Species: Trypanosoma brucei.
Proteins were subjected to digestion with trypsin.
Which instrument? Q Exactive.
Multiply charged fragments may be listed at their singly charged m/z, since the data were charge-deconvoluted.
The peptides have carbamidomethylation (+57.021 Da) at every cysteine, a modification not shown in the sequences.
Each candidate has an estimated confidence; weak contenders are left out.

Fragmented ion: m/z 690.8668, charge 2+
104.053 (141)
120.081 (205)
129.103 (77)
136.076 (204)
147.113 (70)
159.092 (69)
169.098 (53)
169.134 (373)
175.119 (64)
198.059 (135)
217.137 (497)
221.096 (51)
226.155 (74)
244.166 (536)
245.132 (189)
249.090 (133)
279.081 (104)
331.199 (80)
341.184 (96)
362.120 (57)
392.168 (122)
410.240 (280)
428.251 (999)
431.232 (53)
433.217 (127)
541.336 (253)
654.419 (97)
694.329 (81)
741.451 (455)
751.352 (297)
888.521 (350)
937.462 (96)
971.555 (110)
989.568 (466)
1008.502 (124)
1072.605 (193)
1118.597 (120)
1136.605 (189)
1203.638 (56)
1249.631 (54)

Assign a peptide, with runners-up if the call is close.
IMM(ox)TFSIIPSPK 0.99

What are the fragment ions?
147.11 → y1
244.17 → y2
331.20 → y3
428.25 → y4
541.34 → y5
654.42 → y6
741.45 → y7
888.52 → y8
989.57 → y9
1136.61 → y10
245.13 → b2
392.17 → b3
129.10 → y1-H2O
226.16 → y2-H2O
410.24 → y4-H2O
971.56 → y9-H2O
1072.61 → y10-CH4SO
1118.60 → y10-H2O
1203.64 → y11-CH4SO
1249.63 → y11-H2O
217.14 → a2
221.10 → int. M(ox)T-CO
249.09 → int. M(ox)T
104.05 → imm. M
120.08 → imm. F

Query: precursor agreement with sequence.
m/z (calc) = 690.8669; error = -0.2 ppm.